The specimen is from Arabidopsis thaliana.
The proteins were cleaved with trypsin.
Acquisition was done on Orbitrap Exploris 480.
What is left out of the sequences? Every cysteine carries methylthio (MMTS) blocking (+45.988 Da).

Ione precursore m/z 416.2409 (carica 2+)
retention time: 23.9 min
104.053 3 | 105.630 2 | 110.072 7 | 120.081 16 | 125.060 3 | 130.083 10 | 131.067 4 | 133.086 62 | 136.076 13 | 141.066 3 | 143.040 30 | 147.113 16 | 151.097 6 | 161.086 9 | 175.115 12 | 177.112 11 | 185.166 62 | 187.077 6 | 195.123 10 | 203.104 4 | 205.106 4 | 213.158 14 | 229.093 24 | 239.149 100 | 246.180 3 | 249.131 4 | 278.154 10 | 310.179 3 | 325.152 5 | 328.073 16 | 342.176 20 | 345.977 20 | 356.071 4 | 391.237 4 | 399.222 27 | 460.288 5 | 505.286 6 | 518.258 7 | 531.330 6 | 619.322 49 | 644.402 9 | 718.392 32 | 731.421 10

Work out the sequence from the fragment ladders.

Precursor m/z = 416.2409, charge = 2+, neutral mass = 830.467 Da.

y ladder, read from the C-terminal end, beginning with water plus a proton (19.018):
y1 147.113: +128.095 = K
y2 278.154: +131.041 = M
y3 391.237: +113.083 = L/I
y5 619.322: +228.085 = possibly M + P, or N + N (order not shown)
y6 718.392: +99.070 = V
Step from the last y ion to MH+: 113.08 = L/I

Putting the steps together: LV<228.085>LMK. This is not a full sequence. Mass does not tell L from I, so L stands for either.

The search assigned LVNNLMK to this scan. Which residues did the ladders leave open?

NN weighs 228.086, for the gap of 228.085.
The whole peptide comes to 830.468 Da, against 830.467 measured.

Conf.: confident
Ions assigned:
y1 +K 147.113
y2 +M 278.154
y3 +L 391.237
y5 +NN 619.322
y6 +V 718.392
b2 +LV 213.158
b3-NH3 310.179
a2 185.166
internal-NNL 342.176
imm M 104.053